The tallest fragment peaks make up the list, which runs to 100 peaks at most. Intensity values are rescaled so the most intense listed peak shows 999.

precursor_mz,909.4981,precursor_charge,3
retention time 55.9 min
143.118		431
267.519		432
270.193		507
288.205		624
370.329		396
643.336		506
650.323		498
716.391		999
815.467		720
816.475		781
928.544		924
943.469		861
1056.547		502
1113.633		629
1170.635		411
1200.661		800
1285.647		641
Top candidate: IRPADFENLLDELSGQLVELADLR
Confidence: fairly confident, 90%
Competing matches: n/a
Formula: C120H196N32O40 | Calculated mass: 2725.4287 Da | Precursor error: +16.1 ppm | Matched intensity: 62% | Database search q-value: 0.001 | Neutral mass: 2725.472 Da
Ion assignments:
- b2+, 270.19
- y2+, 288.21
- y6+, 716.39
- y7+, 815.47
- y8+, 928.54
- b8+, 943.47
- b9+, 1056.55
- y10+, 1113.63
- y11+, 1200.66

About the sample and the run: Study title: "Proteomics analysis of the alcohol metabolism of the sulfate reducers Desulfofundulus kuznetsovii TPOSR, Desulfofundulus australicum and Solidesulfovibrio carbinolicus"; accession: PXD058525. Proteolysis was carried out with trypsin. Note that the data were acquired on Orbitrap Exploris 480 with HCD fragmentation.